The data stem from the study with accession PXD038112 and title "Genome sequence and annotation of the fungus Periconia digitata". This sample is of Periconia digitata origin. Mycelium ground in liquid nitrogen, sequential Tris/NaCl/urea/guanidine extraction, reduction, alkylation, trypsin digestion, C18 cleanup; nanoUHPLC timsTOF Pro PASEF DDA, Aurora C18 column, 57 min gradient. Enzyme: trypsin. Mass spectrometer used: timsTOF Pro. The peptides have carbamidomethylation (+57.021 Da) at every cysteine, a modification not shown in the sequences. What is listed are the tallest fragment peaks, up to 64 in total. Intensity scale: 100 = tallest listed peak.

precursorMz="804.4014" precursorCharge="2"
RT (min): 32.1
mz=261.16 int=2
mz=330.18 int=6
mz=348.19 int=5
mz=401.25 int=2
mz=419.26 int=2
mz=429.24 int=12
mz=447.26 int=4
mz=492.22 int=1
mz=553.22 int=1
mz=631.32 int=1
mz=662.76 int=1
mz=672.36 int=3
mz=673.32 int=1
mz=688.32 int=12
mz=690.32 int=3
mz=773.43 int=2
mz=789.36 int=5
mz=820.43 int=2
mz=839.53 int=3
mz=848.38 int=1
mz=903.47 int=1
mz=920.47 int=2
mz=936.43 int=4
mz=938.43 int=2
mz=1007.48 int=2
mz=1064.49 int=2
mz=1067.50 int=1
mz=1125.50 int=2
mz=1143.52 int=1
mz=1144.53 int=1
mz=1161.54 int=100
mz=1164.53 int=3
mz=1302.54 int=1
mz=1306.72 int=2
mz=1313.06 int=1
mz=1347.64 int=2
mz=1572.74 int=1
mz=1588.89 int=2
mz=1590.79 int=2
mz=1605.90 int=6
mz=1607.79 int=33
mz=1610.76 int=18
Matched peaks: y6 at 688.32 | y7 +T at 789.36 | y8 +F at 936.43 | y9 +A at 1007.48 | y10 +G at 1064.49 | y11 +P at 1161.54 | y13 +SV at 1347.64 | b2 +LF at 261.16 | b3 +S at 348.19 | b4 +V at 447.26 | b7 +PGA at 672.36 | b9 +FT at 920.47 | y11-H2O at 1143.52 | y11-NH3 at 1144.53 | b3-H2O at 330.18 | b4-H2O at 429.24 | parent at 1607.79
Rank 1: LFSVPGAFTPGCQAR (prob. 0.99)
Mods: only the fixed ones | Mass error: -2.7 ppm | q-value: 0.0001 | Taxon: Periconia digitata | Neutral mass: 1606.788 Da | Peptide ends: one end was not made by the enzyme | Order not shown by the fragments: L1-F2, P10-R15